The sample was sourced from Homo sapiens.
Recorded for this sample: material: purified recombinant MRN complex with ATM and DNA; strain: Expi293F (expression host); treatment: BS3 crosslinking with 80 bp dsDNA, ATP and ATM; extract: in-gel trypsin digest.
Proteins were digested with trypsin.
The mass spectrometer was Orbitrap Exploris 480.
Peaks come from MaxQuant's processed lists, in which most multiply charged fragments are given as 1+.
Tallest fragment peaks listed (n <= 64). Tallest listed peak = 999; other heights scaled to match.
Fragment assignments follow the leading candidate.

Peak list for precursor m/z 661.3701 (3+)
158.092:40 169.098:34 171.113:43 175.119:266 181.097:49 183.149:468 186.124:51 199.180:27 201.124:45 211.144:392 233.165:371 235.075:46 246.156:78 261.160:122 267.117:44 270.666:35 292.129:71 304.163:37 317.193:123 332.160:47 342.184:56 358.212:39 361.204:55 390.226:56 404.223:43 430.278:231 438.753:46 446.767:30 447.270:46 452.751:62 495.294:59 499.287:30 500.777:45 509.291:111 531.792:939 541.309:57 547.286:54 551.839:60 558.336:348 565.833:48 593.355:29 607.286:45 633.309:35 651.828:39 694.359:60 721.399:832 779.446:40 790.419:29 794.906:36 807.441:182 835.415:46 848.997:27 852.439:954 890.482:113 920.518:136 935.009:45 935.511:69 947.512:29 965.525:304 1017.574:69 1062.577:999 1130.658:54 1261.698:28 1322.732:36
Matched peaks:
y1 +R	175.119
y2 +A	246.156
y3 +A	317.193
y4 +L	430.278
y5 +Q	558.336
y6 +Y	721.399
y6(2+)	361.204
y7 +M	852.439
y8 +L	965.525
y9 +P	1062.577
y9(2+)	531.792
y11 +FL	1322.732
y15(2+)	935.009
b2 +IP	211.144
b6	807.441
b6(2+)	404.223
b7 +L	920.518
b8 +P	1017.574
b8(2+)	509.291
b9 +L	1130.658
b9(2+)	565.833
b10 +M	1261.698
y1-NH3	158.092
y5-NH3	541.309
y7-NH3	835.415
b6-NH3	790.419
b8-NH3(2+)	500.777
a2	183.149
a6	779.446
internal FL-CO	233.165
internal FL	261.160
internal YQ	292.129
internal PLM	342.184
internal FLP	358.212
internal PTYK(+57.02)	547.286
internal PLMYQ	633.309
internal PTYK(+57.02)F	694.359
y15(2+)+i	935.511
Possible sequences:
1) IPTYK(+57.02)FLPLMYQLAAR (70%)
Measured neutral mass: 1981.088 Da